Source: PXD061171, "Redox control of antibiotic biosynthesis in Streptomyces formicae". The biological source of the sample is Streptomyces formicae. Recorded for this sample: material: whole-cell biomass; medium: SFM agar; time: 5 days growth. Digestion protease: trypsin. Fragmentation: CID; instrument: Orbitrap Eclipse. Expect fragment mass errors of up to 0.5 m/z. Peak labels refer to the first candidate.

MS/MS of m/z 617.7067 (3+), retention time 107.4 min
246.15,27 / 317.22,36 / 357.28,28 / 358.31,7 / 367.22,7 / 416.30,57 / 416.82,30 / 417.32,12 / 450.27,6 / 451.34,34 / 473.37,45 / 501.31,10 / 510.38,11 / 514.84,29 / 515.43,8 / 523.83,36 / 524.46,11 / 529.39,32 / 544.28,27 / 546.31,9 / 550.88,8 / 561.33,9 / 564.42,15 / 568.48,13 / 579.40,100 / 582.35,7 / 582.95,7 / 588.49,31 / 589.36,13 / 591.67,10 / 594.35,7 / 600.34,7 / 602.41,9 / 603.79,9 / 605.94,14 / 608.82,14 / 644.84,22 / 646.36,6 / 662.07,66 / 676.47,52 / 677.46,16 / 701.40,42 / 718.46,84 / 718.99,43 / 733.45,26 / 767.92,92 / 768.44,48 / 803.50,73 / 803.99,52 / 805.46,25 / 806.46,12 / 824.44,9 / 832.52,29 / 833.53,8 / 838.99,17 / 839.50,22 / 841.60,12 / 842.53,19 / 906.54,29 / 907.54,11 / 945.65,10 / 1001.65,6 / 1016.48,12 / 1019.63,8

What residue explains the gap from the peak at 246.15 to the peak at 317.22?
The match is alanine (A): gap 71.07, residue mass 71.04.

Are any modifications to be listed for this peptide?
Yes. What should be reported: a TMTpro tag on the N-terminus.

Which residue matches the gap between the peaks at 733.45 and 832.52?
That is a gap of 99.07, so it matches valine (V) (residue mass 99.07).

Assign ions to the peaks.
246.15 y2 | 317.22 y3 | 416.30 y4 | 529.39 y5 | 676.47 y6 | 805.46 y7 | 906.54 y8 | 1019.63 y9 | 510.38 y9^2+ | 733.45 b4 | 367.22 b4^2+ | 832.52 b5 | 945.65 b6 | 523.83 b7^2+ | 588.49 b8^2+ | 662.07 b9^2+ | 718.46 b10^2+ | 767.92 b11^2+ | 803.50 b12^2+ | 838.99 b13^2+ | 1001.65 y9-18 | 501.31 y9-18^2+ | 550.88 y10-18^2+ | 602.41 b3-18 | 514.84 b7-18^2+ | 579.40 b8-18^2+ | 677.46 y6 isotope | 806.46 y7 isotope | 833.53 b5 isotope | 907.54 y8 isotope

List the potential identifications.
[TMTpro]-VESIVLTEFIVAAR (fairly high)

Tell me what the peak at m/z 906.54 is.
m/z 906.54 is identified as y8, representing the last 8 residues (TEFIVAAR), charge 1+.

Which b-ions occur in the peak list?
b4, b5, b6, b7, b8, b9, b10, b11, b12 and b13.

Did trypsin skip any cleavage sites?
No missed cleavages.